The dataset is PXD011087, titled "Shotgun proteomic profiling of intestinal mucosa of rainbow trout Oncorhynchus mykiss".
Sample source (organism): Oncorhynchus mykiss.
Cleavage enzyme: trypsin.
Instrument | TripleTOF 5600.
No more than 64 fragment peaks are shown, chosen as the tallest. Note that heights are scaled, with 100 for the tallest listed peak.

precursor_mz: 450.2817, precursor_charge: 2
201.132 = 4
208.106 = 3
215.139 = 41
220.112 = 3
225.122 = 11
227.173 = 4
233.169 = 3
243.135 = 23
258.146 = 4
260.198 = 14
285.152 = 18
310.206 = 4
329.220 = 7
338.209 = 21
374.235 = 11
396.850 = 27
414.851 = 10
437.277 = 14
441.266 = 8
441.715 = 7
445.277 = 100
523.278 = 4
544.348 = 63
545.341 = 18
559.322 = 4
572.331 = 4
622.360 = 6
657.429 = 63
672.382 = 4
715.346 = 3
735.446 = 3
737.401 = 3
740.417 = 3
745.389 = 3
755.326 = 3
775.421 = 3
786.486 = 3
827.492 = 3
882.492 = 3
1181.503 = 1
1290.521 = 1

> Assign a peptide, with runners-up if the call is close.
ELLVANLK
Posterior probability: 99%

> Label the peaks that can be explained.
260.198: y(2)
374.235: y(3)
445.277: y(4)
544.348: y(5)
657.429: y(6)
329.220: y(6)^2+
243.135: b(2)
225.122: b(2)-H2O
338.209: b(3)-H2O
437.277: b(4)-H2O
622.360: b(6)-H2O
735.446: b(7)-H2O
215.139: a(2)

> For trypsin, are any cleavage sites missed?
Missed cleavages: none.

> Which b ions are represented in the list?
b2.

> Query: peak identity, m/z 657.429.
The peak at m/z 657.429 comes from y(6), that is, the last 6 residues (LVANLK), charge 1+.

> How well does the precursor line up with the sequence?
The theoretical m/z is 450.2817, which gives an error of +0.1 ppm.